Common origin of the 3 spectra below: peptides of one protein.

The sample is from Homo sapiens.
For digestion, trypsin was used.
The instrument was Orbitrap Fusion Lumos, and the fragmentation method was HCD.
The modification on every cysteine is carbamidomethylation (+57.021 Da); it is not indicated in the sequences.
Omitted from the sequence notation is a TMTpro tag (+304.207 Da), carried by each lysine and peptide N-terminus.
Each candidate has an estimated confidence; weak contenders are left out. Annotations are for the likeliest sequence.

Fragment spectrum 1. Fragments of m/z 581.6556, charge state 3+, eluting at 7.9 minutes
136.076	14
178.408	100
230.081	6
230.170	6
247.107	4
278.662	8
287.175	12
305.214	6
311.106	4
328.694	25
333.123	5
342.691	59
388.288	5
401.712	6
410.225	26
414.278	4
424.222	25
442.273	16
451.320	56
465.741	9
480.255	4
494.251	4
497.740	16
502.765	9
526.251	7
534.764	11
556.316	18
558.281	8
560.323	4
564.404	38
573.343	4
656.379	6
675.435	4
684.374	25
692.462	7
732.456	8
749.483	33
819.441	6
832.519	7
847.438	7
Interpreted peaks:
m/z 451.320: y1
m/z 564.404: y2
m/z 692.462: y3
m/z 749.483: y4
m/z 442.273: b1
m/z 556.316: b3
m/z 278.662: b3(2+)
m/z 684.374: b4
m/z 342.691: b4(2+)
m/z 847.438: b5
m/z 424.222: b5(2+)
m/z 497.740: b6(2+)
m/z 526.251: b7(2+)
m/z 675.435: y3-NH3
m/z 732.456: y4-NH3
m/z 832.519: y5-CH4SO
m/z 414.278: a1
m/z 656.379: a4
m/z 819.441: a5
m/z 560.323: p-CH4SO(3+)
m/z 311.106: int. YM(+15.99)
m/z 333.123: int. M(+15.99)GQ
m/z 136.076: immonium Y
m/z 305.214: intact tag
Suggested sequence: HGGQYM(+15.99)GQLK
Reliability: firm, 99%

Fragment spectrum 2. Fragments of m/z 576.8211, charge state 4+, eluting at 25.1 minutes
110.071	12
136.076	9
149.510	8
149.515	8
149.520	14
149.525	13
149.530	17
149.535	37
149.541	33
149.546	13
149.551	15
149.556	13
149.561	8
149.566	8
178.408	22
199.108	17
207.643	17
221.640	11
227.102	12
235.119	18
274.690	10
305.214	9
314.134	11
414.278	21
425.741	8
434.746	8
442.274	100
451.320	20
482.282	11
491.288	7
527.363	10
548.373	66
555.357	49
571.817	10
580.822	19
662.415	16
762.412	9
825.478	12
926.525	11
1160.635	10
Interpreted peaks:
m/z 451.320: y1
m/z 548.373: y2
m/z 274.690: y2(2+)
m/z 662.415: y3
m/z 825.478: y4
m/z 926.525: y5
m/z 1160.635: y7
m/z 580.822: y7(2+)
m/z 762.412: y10(2+)
m/z 442.274: b1
m/z 221.640: b1(2+)
m/z 555.357: b2
m/z 434.746: b5(2+)
m/z 491.288: b6(2+)
m/z 571.817: y7-H2O(2+)
m/z 425.741: b5-H2O(2+)
m/z 482.282: b6-H2O(2+)
m/z 414.278: a1
m/z 527.363: a2
m/z 199.108: int. PE-CO
m/z 227.102: int. PE
m/z 235.119: int. PH
m/z 314.134: int. PES
m/z 110.071: immonium H
m/z 136.076: immonium Y
m/z 305.214: intact tag
Suggested sequence: HLPESLYPHTYNPK
Reliability: firm, 99%

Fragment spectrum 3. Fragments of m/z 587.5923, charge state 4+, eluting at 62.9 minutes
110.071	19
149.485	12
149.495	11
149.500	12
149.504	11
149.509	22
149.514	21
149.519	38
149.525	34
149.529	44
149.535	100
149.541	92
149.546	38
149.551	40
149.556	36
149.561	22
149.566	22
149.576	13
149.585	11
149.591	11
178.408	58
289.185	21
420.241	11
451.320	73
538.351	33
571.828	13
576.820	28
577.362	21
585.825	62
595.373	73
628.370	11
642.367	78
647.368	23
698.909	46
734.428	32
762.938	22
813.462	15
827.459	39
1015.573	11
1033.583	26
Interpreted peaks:
m/z 451.320: y1
m/z 538.351: y2
m/z 595.373: y3
m/z 420.241: b1
m/z 647.368: b3
m/z 1033.583: b7
m/z 585.825: b8(2+)
m/z 642.367: b9(2+)
m/z 698.909: b10(2+)
m/z 734.428: b11(2+)
m/z 762.938: b12(2+)
m/z 827.459: b13(2+)
m/z 577.362: y3-H2O
m/z 289.185: y3-H2O(2+)
m/z 1015.573: b7-H2O
m/z 576.820: b8-H2O(2+)
m/z 110.071: immonium H
Suggested sequence: DLNVSVTHLIAGEVGSK
Reliability: firm, 99%

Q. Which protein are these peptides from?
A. DNA topoisomerase 2-binding protein 1 (TOPBP1, Q92547).